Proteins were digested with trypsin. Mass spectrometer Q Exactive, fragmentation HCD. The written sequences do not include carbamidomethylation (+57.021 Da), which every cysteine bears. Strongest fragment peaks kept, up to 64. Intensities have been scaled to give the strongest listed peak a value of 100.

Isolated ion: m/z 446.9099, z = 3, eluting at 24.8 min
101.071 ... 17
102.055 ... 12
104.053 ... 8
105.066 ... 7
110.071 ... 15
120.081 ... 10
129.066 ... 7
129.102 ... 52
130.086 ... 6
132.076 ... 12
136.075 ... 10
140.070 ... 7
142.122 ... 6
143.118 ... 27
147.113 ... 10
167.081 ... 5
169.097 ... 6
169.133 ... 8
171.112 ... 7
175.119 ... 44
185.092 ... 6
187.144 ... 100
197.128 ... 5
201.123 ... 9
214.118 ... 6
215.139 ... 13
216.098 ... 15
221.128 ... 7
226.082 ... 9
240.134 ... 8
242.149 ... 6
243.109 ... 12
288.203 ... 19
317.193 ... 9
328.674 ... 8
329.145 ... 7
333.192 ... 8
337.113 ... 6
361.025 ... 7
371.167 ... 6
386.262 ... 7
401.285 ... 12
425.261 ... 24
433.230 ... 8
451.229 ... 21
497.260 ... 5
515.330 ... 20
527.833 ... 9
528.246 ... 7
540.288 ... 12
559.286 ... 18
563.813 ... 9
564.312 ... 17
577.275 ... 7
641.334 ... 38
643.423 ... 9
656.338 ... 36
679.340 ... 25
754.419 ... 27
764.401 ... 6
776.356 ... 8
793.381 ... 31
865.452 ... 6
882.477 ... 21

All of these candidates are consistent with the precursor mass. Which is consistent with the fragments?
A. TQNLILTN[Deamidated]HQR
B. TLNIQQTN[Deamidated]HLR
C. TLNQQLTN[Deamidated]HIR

The peptide is TLNQQLTN[Deamidated]HIR (C). Matched b and y ions: 2 for A, 6 for B and 8 for C.

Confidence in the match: 99%
Annotated peaks: 175.119 = y1, 288.203 = y2, 425.261 = y3, 540.288 = y4, 641.334 = y5, 754.419 = y6, 882.477 = y7, 215.139 = b2, 865.452 = y7-NH3, 433.230 = y7-NH3(2+), 497.260 = y8-NH3(2+), 197.128 = b2-H2O, 187.144 = a2, 371.167 = internal NQQ, 101.071 = immonium Q, 110.071 = immonium H